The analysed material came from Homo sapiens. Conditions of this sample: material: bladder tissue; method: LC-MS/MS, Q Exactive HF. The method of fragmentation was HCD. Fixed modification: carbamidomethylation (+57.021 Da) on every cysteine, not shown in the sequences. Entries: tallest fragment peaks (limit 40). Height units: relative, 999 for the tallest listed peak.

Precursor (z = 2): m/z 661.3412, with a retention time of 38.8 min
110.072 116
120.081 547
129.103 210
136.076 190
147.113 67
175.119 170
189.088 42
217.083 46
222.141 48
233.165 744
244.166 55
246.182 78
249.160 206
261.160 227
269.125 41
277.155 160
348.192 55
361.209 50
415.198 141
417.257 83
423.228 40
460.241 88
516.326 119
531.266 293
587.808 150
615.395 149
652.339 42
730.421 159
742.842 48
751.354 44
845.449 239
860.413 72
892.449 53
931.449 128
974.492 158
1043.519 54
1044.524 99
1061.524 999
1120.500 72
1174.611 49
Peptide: FLSEDDVVNKR
ID confidence: 99%
Other possibilities: n/a
Molecular formula: C57H92N16O20
Matched intensity: 69%
Cleavages seen: 9 of 10
Source protein: Ubiquitin-like modifier-activating enzyme 6 (UBA6, A0AVT1)
Measured neutral mass: 1320.668 Da
Order taken from the database: N9-K10
Ions assigned: 120.081 is imm(F) | 175.119 is y1+ | 189.088 is SE-CO internal | 217.083 is SE internal | 233.165 is a2+ | 261.160 is b2+ | 348.192 is b3+ | 417.257 is y3+ | 423.228 is y7++ | 516.326 is y4+ | 531.266 is y9++ | 587.808 is y10++ | 615.395 is y5+ | 652.339 is precursor-H2O++ | 730.421 is y6+ | 845.449 is y7+ | 974.492 is y8+ | 1043.519 is y9-H2O+ | 1061.524 is y9+ | 1174.611 is y10+